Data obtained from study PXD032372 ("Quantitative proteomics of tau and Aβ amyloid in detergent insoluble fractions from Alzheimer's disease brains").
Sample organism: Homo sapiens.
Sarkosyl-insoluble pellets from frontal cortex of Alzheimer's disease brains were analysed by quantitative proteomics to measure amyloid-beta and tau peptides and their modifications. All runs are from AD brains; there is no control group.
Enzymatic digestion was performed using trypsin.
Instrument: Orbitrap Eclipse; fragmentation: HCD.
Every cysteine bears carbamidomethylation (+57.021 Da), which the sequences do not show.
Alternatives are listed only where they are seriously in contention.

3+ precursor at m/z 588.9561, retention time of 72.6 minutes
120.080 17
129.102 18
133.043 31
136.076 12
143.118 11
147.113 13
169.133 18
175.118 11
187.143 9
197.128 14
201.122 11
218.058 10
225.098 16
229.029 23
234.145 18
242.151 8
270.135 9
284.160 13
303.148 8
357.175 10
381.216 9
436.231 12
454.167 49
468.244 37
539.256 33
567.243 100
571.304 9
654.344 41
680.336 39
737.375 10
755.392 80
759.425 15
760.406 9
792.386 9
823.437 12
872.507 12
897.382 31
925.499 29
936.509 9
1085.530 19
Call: SHDNIICGITSVSFSK
ID confidence: 99%
Chemical formula: C75H121N21O26S; Calculated mass: 1763.8512 Da; Share of listed intensity explained: 57%; Cleavages seen: 12 of 15; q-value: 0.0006; Precursor neutral mass: 1763.846 Da; Termini: one end was not made by the enzyme; Stretches of unproven order: S1-H2, D3-N4
Assignments: 755.392 [y7], 454.167 [b4], 654.344 [y6], 680.336 [b6], 468.244 [y4], 897.382 [b8], 133.043 [Imm-C(cam)], 925.499 [y9], 1085.530 [y10], 129.102 [y1-H2O], 234.145 [y2], 120.080 [Imm-F], 225.098 [b2], 284.160 [y5²⁺], 147.113 [y1], 218.058 [CG internal], 737.375 [y7-H2O], 381.216 [y3]